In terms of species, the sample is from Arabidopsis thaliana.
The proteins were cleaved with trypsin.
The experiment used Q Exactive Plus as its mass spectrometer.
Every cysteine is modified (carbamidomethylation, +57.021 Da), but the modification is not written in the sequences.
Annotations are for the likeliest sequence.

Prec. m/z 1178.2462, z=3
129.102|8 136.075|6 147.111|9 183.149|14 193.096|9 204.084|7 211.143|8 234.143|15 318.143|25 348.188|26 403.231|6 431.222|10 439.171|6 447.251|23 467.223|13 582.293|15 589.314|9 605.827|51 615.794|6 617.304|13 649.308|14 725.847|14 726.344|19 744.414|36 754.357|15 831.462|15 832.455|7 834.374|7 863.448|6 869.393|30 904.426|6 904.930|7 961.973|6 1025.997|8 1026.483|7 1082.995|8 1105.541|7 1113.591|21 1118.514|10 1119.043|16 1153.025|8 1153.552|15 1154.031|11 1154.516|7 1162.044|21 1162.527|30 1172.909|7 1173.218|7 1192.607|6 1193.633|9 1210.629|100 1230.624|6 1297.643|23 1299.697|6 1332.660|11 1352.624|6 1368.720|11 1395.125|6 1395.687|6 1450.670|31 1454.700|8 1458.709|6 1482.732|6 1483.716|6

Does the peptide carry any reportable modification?
Nope.

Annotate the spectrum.
129.102	y1-H2O
136.075	imm. Y
147.111	y1
183.149	int PI-CO
193.096	a2
211.143	int PI
234.143	y2
318.143	b3
348.188	y3
403.231	a4
431.222	b4
439.171	int WHD
447.251	y4
467.223	int PPNAS
582.293	int PNRVD
605.827	y12(2+)
617.304	b5
649.308	int PIWHD
725.847	b12(2+)
726.344	b12(2+) isotope
744.414	y7
754.357	b6
831.462	y8
869.393	b7
904.426	b15(2+)
904.930	b15(2+) isotope
1025.997	b17(2+)
1082.995	b18(2+)
1113.591	y11
1118.514	b19(2+)
1153.025	b20-H2O(2+)
1153.552	b20-NH3(2+)
1162.044	b20(2+)
1192.607	y12-H2O
1193.633	y12-NH3
1210.629	y12
1297.643	y13
1332.660	y25(2+)
1368.720	y14
1395.125	b25(2+)
1450.670	b12
1458.709	y27(2+)
1482.732	y15

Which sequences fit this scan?
GYPIWHDPNRVDPFLNENASPPNASPSIVNSK
Confidence: confident, 99%

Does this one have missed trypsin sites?
missed=1; after R10.